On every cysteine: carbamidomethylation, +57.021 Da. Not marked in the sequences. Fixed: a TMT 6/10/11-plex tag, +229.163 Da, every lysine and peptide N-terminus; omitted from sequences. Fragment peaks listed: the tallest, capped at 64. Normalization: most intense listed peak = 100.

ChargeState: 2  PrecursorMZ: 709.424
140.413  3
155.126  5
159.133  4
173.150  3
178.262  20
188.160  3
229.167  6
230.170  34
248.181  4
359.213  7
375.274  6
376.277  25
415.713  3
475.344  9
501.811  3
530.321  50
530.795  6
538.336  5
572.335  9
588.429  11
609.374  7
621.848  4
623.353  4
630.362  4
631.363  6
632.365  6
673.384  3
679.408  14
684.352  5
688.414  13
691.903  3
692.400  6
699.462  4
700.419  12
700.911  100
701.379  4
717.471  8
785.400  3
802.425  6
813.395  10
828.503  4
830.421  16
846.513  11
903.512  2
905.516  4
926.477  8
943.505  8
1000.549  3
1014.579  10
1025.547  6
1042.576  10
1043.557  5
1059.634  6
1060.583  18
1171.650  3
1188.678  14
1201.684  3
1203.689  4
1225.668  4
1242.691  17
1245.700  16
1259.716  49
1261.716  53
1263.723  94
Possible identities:
  EGREEIVK (prob. 99%)
Modifications: only the fixed ones
Elemental formula: C56[13C]8H110N14[15N]2O19
Backbone bonds with an ion: 7 of 7
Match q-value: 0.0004
Precursor neutral mass: 1416.833 Da
Stretches of unproven order: none
Peak identities: 230.17 -> tag ion, 359.21 -> b1, 376.28 -> y1, 415.71 -> b5++, 475.34 -> y2, 501.81 -> y6++, 530.32 -> y7++, 572.34 -> b3, 588.43 -> y3, 673.38 -> a4, 684.35 -> b4-NH3, 699.46 -> y4-H2O, 700.42 -> precursor-H2O++, 700.91 -> precursor-NH3++, 701.38 -> b4, 717.47 -> y4, 802.43 -> a5, 813.40 -> b5-NH3, 828.50 -> y5-H2O, 830.42 -> b5, 846.51 -> y5, 926.48 -> b6-NH3, 943.51 -> b6, 1014.58 -> a7, 1025.55 -> b7-NH3, 1042.58 -> b7, 1059.63 -> y7

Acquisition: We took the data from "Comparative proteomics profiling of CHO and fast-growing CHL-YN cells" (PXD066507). Species of origin: Cricetulus griseus. The proteins underwent trypsin digestion. Measured on Orbitrap Fusion Lumos (HCD).